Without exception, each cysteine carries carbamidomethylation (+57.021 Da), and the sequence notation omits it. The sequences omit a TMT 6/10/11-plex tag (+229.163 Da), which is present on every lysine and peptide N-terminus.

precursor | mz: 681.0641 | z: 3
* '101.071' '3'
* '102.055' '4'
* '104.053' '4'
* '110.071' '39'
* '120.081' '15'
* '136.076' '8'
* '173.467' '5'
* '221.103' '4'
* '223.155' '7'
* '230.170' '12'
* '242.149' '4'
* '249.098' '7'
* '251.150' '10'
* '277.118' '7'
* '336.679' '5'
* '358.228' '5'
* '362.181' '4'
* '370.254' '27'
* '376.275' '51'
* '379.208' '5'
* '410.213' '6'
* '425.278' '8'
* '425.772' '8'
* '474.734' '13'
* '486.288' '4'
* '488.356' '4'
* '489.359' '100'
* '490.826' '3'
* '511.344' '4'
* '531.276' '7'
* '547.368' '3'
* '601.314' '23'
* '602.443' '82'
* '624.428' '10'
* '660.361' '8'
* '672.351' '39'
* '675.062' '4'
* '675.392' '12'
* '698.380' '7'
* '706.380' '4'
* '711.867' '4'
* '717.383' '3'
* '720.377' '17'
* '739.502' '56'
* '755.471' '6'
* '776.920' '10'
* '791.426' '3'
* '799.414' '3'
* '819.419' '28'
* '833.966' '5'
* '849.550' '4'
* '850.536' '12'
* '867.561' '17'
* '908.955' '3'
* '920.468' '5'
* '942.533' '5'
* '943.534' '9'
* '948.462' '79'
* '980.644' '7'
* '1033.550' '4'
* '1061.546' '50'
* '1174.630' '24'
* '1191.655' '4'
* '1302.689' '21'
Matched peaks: y1 (376.275); y2 (489.359); y3 (602.443); y4 (739.502); y4²⁺ (370.254); y5 (867.561); y6 (980.644); y6²⁺ (490.826); y7²⁺ (547.368); b1 (358.228); b2 (486.288); b3 (601.314); b4 (672.351); b5 (819.419); b6 (948.462); b7 (1061.546); b8 (1174.630); b9 (1302.689); b10²⁺ (720.377); b11²⁺ (776.920); y5-NH3 (850.536); y5-NH3²⁺ (425.772); y12-NH3²⁺ (833.966); b10-NH3²⁺ (711.867); a5 (791.426); a6 (920.468); a7 (1033.550); precursor-H2O³⁺ (675.062); precursor-NH3³⁺ (675.392); internal HL-CO (223.155); internal LQ (242.149); internal HL (251.150); internal FE (277.118); internal LQH (379.208); Imm-Q (101.071); Imm-E (102.055); Imm-H (110.071); Imm-F (120.081); intact tag (230.170)
Shortlist:
  QQDAFELLQHLIK, confident
Mods: only the fixed ones
Theoretical neutral mass: 2040.1774 Da
Mass error: -3.4 ppm
Backbone bonds with an ion: 12 of 12
Organism: Chaetomium thermophilum
Observed mass: 2040.170 Da
Stretches of unproven order: none

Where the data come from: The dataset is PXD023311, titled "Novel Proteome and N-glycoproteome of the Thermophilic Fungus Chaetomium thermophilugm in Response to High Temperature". Species sampled: Thermochaetoides thermophila. Digest: trypsin. Instrument: Q Exactive Plus, HCD.